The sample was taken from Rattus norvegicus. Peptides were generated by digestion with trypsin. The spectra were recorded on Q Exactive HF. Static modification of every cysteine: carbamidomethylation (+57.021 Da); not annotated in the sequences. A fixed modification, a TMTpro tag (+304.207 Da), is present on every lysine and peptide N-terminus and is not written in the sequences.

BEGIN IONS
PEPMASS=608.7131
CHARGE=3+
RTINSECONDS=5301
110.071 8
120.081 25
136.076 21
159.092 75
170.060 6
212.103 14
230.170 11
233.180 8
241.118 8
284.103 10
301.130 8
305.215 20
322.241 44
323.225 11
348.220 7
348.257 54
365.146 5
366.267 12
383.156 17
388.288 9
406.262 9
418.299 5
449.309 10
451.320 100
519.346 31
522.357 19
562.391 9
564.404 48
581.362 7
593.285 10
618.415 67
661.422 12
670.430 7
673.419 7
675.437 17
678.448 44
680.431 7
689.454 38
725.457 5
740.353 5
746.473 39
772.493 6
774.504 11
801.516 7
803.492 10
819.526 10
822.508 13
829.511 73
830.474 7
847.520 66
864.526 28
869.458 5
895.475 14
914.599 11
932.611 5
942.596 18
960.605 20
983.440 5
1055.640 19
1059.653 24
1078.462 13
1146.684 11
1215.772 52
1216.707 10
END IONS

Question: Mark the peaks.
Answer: 159.092 immonium W, 301.130 internal WN, 305.215 tag ion, 406.262 b1, 451.320 y1, 519.346 b2, 564.404 y2, 618.415 b3, 661.422 y3-NH3, 678.448 y3, 689.454 b4, 746.473 b5, 819.526 a6, 829.511 b6-H2O, 847.520 b6, 864.526 y4, 932.611 a7, 942.596 b7-H2O, 960.605 b7, 1146.684 b8

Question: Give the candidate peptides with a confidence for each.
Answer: TLVAGTIWNLK
Estimated probability: 99%
Other candidates: none found